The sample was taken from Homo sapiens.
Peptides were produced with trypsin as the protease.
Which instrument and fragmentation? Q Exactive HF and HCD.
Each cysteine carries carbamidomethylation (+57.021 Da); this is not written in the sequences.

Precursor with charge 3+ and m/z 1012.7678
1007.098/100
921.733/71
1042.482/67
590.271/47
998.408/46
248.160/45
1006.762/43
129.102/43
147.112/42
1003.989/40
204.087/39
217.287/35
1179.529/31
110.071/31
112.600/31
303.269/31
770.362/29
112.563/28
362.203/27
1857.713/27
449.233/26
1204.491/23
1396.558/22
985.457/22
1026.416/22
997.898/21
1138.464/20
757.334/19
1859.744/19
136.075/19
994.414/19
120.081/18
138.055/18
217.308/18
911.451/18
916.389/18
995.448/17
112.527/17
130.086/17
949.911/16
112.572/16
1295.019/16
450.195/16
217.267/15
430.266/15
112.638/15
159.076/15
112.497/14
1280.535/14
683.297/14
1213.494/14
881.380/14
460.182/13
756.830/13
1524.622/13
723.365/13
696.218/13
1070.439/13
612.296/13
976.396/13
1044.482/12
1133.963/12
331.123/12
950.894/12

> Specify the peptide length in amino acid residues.
It has 28 residues.

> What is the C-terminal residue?
Lysine, K.

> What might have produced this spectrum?
SAN[Deamidated]GFPYREDEEGAFGEHGSQGTYSNTK, 95%

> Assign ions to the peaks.
immonium H at 110.071, immonium F at 120.081, y(1)-H2O at 129.102, y(1)-NH3 at 130.086, immonium Y at 136.075, y(1) at 147.112, b(2) at 159.076, y(2) at 248.160, b(4) at 331.123, y(3) at 362.203, y(4) at 449.233, int. QGTY at 450.195, b(5)-H2O at 460.182, y(11)++ at 590.271, y(5) at 612.296, y(13)++ at 683.297, y(14)++ at 756.830, y(14)++ iso1 at 757.334, y(7) at 770.362, y(25)+++ at 921.733, y(18)++ at 949.911, y(9) at 985.457, b(18)++ at 997.898, y(19)-H2O++ at 998.408, p-H2O+++ at 1006.762, p-NH3+++ at 1007.098, b(19)++ at 1026.416, y(10) at 1042.482, b(21)++ at 1133.963, b(10) at 1138.464, y(11) at 1179.529, b(23)-NH3++ at 1204.491, b(12) at 1396.558, b(14) at 1524.622